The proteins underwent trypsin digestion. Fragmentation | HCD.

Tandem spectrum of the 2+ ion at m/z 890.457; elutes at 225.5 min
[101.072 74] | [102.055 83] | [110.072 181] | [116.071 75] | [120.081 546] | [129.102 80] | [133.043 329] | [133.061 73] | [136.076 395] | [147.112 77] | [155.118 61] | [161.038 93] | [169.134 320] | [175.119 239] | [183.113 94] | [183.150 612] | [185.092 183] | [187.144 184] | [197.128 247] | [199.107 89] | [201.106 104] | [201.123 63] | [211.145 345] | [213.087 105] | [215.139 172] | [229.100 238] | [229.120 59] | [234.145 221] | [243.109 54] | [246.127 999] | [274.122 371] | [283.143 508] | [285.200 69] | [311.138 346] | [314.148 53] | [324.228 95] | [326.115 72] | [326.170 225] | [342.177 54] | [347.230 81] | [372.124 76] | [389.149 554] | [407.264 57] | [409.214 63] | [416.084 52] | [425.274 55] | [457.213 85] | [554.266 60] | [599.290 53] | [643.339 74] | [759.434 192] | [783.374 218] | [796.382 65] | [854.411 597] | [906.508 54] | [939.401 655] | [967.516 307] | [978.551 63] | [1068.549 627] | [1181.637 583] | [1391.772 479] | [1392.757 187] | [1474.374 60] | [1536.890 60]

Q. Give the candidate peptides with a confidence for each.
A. C[+57.0215]LDPILTIAC[+57.0215]TLAYR
Estimated probability: 99%

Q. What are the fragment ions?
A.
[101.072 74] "n/a" | [102.055 83] "n/a" | [110.072 181] "n/a" | [116.071 75] "n/a" | [120.081 546] "n/a" | [129.102 80] "n/a" | [133.043 329] "a1" | [133.061 73] "n/a" | [136.076 395] "imm Y" | [147.112 77] "n/a" | [155.118 61] "n/a" | [161.038 93] "n/a" | [169.134 320] "n/a" | [175.119 239] "y1" | [183.113 94] "n/a" | [183.150 612] "internal-PI-28" | [185.092 183] "internal-DP-28" | [187.144 184] "internal-LT-28" | [197.128 247] "internal-LT-18" | [199.107 89] "n/a" | [201.106 104] "n/a" | [201.123 63] "internal-LD-28" | [211.145 345] "internal-PI" | [213.087 105] "internal-DP" | [215.139 172] "internal-LT" | [229.100 238] "n/a" | [229.120 59] "internal-LD" | [234.145 221] "n/a" | [243.109 54] "n/a" | [246.127 999] "a2" | [274.122 371] "b2" | [283.143 508] "n/a" | [285.200 69] "n/a" | [311.138 346] "n/a" | [314.148 53] "n/a" | [324.228 95] "internal-PIL" | [326.115 72] "n/a" | [326.170 225] "internal-LDP" | [342.177 54] "n/a" | [347.230 81] "n/a" | [372.124 76] "n/a" | [389.149 554] "b3" | [407.264 57] "n/a" | [409.214 63] "y3" | [416.084 52] "n/a" | [425.274 55] "internal-PILT" | [457.213 85] "n/a" | [554.266 60] "n/a" | [599.290 53] "b5" | [643.339 74] "n/a" | [759.434 192] "n/a" | [783.374 218] "y6" | [796.382 65] "n/a" | [854.411 597] "y7" | [906.508 54] "n/a" | [939.401 655] "n/a" | [967.516 307] "y8" | [978.551 63] "n/a" | [1068.549 627] "y9" | [1181.637 583] "y10" | [1391.772 479] "y12" | [1392.757 187] "n/a" | [1474.374 60] "n/a" | [1536.890 60] "n/a"